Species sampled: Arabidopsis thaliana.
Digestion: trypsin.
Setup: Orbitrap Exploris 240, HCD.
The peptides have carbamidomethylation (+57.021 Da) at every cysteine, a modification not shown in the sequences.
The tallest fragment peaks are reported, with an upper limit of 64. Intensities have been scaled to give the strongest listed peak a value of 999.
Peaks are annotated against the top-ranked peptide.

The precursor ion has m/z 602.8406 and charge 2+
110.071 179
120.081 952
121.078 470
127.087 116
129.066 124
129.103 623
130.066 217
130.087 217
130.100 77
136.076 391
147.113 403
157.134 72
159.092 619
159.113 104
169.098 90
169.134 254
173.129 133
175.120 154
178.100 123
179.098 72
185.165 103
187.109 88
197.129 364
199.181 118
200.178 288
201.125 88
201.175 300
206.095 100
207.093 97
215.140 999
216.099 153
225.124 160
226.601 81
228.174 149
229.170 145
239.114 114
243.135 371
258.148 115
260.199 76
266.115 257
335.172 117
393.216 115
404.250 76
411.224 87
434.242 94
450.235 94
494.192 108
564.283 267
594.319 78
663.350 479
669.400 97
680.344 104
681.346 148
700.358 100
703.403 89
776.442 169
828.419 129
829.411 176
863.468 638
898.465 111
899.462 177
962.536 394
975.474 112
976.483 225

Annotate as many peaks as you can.
147.11 is y1, 260.20 is y2, 404.25 is y4, 564.28 is y5, 663.35 is y6, 776.44 is y7, 863.47 is y8, 962.54 is y9, 243.14 is b2, 129.10 is y1-H2O, 130.09 is y1-NH3, 225.12 is b2-H2O, 411.22 is b4-H2O, 215.14 is a2, 594.32 is precursor-NH3^2+, 258.15 is int. GSL

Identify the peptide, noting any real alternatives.
1. EIVSIVCGSLK (secure)

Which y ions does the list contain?
y1, y2, y4, y5, y6, y7, y8 and y9.

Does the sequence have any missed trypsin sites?
Missed sites: 0.

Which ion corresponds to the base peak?
The m/z 215.140 peak is a2, meaning the first 2 residues (EI), charge 1+, minus CO.

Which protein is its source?
Probable protein phosphatase 2C 62 (At4g33500, Q93V88), residues 653 to 663 (not unique: other genes encoding it, 3).